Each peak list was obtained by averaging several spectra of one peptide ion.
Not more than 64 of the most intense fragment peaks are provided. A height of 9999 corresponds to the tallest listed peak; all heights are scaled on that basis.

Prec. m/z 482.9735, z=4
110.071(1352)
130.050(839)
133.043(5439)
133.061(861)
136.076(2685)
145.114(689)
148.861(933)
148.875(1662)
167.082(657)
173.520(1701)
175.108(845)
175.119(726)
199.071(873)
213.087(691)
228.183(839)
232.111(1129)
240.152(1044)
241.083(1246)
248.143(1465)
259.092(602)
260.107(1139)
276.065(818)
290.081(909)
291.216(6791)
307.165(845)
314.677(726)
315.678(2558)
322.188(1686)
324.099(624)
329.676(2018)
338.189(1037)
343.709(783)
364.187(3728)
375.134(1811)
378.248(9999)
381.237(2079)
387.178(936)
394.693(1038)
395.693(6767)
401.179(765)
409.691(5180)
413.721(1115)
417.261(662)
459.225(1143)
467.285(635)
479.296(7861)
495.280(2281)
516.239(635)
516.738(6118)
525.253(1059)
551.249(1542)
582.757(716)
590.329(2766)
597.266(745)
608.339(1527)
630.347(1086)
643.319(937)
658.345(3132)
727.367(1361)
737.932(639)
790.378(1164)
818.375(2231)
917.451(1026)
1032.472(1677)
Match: [iTRAQ4plex]-VHNYC[Carbamidomethyl]VDC[Carbamidomethyl]EETSK[iTRAQ4plex]
Conf.: confident, 99%
Other possibilities: nothing close
Molecular formula: C74[13C]6H125N21[15N]2O28S2; Theoretical neutral mass: 1927.8648 Da; Explained intensity: 66%; Bonds covered: 10 of 12
Peaks accounted for: 378.248: y2, 479.296: y3, 291.216: y1, 516.738: b7(2+), 133.043: immonium C(cam), 409.691: b5(2+), 658.345: b4, 590.329: y4-H2O, 136.076: immonium Y, 495.280: b3, 818.375: b5, 381.237: b2, 329.676: b4(2+), 375.134: internal C[Carbamidomethyl]VD, 1032.472: b7, 608.339: y4, 248.143: b3(2+), 110.071: immonium H, 241.083: internal EE-H2O, 790.378: a5, 459.225: b6(2+), 260.107: internal C[Carbamidomethyl]V, 232.111: internal C[Carbamidomethyl]V-CO, 630.347: a4, 240.152: y3(2+), 917.451: b6, 290.081: internal C[Carbamidomethyl]E, 276.065: internal DC[Carbamidomethyl], 401.179: b5-NH3(2+), 467.285: a3, 324.099: internal YC[Carbamidomethyl], 259.092: internal EE

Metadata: The sample comes from Plasmodium falciparum. Precursor fragmentation: HCD.